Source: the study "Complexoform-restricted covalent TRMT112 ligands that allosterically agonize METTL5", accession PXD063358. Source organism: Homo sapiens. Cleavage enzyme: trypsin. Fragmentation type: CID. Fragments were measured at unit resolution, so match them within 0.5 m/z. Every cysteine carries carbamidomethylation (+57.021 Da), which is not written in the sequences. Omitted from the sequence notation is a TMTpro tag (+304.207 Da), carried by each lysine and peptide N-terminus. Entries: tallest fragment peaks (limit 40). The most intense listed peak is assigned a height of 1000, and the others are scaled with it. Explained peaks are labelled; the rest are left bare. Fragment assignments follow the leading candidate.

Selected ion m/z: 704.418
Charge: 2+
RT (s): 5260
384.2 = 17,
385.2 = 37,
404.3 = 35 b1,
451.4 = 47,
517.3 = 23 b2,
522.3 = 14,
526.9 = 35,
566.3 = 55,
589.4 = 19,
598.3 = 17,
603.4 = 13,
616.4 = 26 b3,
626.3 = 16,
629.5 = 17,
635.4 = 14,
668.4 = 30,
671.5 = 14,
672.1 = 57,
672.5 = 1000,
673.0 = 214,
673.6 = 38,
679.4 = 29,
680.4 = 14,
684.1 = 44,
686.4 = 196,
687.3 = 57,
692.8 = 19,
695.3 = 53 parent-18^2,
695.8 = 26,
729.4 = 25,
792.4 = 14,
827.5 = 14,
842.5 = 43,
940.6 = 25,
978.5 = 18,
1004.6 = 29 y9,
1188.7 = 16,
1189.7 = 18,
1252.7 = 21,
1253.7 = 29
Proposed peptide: VLVM[Oxidation]LAAQSR - very likely, 90%
Elemental formula: C55[13C]7H111N15[15N]2O17S
Share of listed intensity explained: 7%
Cleavages seen: 3 of 9
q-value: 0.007
Order taken from the database: M4-R10